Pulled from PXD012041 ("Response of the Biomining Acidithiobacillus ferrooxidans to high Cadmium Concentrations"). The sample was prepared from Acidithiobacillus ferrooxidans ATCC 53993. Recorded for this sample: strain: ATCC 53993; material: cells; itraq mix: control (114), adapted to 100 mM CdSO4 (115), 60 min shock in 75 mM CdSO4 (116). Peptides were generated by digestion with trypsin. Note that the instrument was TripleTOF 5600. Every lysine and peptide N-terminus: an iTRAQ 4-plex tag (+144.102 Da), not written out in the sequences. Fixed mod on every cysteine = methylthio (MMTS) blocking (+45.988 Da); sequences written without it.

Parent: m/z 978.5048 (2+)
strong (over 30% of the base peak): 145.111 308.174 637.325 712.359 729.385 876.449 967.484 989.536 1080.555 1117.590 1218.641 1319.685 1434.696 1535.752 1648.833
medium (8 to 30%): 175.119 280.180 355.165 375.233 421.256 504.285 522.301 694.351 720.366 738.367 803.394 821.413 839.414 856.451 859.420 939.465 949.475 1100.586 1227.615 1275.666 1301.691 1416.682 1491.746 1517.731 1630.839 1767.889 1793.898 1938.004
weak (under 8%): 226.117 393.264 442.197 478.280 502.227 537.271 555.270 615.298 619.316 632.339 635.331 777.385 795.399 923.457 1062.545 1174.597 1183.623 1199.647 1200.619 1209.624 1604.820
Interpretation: YLTDTTQIFPQESLR [almost certain]
Share of listed intensity explained: 85%
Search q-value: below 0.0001
Protein: Beta sliding clamp (DN052_12735, A0A2W1KDE2)
Position in protein: 322-336
Neutral mass: 1954.995 Da
Order not fixed by the main ion series: S13-L14
Assignments: 175.119 (y(1)) | 226.117 (internal PQ) | 280.180 (a(1)) | 308.174 (b(1)) | 375.233 (y(3)) | 393.264 (a(2)) | 421.256 (b(2)) | 502.227 (internal FPQE) | 504.285 (y(4)) | 522.301 (b(3)) | 555.270 (internal PQESL) | 615.298 (y(5)-NH3) | 619.316 (b(4)-H2O) | 632.339 (y(5)) | 637.325 (b(4)) | 712.359 (y(6)-NH3) | 720.366 (b(5)-H2O) | 729.385 (y(6)) | 738.367 (b(5)) | 821.413 (b(6)-H2O) | 839.414 (b(6)) | 859.420 (y(7)-NH3) | 876.449 (y(7)) | 949.475 (b(7)-H2O) | 967.484 (b(7)) | 989.536 (y(8)) | 1062.545 (b(8)-H2O) | 1080.555 (b(8)) | 1100.586 (y(9)-NH3) | 1117.590 (y(9)) | 1200.619 (y(10)-H2O) | 1209.624 (b(9)-H2O) | 1218.641 (y(10)) | 1227.615 (b(9)) | 1301.691 (y(11)-H2O) | 1319.685 (y(11)) | 1416.682 (y(12)-H2O) | 1434.696 (y(12)) | 1517.731 (y(13)-H2O) | 1535.752 (y(13)) | 1630.839 (y(14)-H2O) | 1648.833 (y(14))